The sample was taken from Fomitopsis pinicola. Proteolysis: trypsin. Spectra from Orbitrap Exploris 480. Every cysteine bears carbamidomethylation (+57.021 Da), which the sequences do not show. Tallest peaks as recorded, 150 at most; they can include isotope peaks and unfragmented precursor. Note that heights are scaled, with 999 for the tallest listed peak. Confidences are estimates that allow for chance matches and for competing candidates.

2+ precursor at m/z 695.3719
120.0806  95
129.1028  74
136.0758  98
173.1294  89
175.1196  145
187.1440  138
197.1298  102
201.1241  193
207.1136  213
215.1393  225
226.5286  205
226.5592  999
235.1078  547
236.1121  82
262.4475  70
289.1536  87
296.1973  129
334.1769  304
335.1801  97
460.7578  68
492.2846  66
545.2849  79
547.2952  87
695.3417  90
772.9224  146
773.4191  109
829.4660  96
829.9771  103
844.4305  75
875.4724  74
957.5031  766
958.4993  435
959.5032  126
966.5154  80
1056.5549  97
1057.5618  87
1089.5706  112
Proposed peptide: SFVVPDSVIVGDR (90%)
Modifications: none
Molecular formula: C62H100N16O20
Calculated monoisotopic mass: 1388.7300 Da
Error: -0.5 ppm
Backbone bonds with an ion: 4 of 12
Order not fixed by the main ion series: S1-F2, P5-D12
Matched peaks:
120.08 → imm(F)
175.12 → y1+
207.11 → a2+
235.11 → b2+
236.11 → b2+ isotope
296.20 → VVP internal
334.18 → b3+
335.18 → b3+ isotope
957.50 → y9+
958.50 → y9+ isotope
959.50 → y9+ 2nd isotope